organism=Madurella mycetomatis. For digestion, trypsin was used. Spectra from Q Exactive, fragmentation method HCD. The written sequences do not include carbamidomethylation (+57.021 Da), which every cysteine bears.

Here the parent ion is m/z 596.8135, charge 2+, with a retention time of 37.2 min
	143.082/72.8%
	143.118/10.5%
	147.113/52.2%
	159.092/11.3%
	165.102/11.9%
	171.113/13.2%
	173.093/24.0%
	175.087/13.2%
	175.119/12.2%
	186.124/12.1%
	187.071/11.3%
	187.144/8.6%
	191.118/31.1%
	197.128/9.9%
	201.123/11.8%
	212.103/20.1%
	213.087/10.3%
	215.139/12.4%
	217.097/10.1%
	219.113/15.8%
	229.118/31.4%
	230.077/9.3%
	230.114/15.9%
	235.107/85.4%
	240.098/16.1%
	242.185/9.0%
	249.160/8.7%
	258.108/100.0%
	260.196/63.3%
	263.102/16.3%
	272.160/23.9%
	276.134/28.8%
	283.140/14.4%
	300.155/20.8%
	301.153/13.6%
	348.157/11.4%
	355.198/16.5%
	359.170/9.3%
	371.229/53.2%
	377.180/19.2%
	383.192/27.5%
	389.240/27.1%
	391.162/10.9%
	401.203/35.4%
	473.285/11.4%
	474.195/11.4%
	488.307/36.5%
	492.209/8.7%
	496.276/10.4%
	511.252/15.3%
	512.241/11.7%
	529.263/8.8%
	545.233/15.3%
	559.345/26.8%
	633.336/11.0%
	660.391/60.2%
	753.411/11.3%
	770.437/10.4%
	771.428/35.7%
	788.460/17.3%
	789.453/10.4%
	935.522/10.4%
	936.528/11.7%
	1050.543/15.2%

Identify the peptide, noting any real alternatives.
AADFQTAVEIK
Est. probability: 0.99
Alternatives: none found

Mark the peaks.
147.113 is y1 +K, 260.196 is y2 +I, 389.240 is y3 +E, 488.307 is y4 +V, 559.345 is y5 +A, 660.391 is y6 +T, 788.460 is y7 +Q, 935.522 is y8 +F, 1050.543 is y9 +D, 143.082 is b2 +AA, 258.108 is b3 +D, 242.185 is y2-H2O, 371.229 is y3-H2O, 770.437 is y7-H2O, 771.428 is y7-NH3, 240.098 is b3-H2O, 230.114 is a3, 143.118 is internal AV-CO, 171.113 is internal AV, 173.093 is internal TA, 187.071 is internal AD, 201.123 is internal VE-CO, 229.118 is internal VE, 235.107 is internal DF-CO, 263.102 is internal DF, 272.160 is internal TAV, 276.134 is internal FQ, 283.140 is internal QTA-H2O, 300.155 is internal AVE, 301.153 is internal QTA, 359.170 is internal FQT-H2O, 377.180 is internal FQT, 391.162 is internal DFQ, 401.203 is internal TAVE, 492.209 is internal DFQT, 936.528 is y8 isotope

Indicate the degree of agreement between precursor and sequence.
Error -0.9 ppm vs. calculated m/z 596.8141.

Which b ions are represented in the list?
b2 and b3.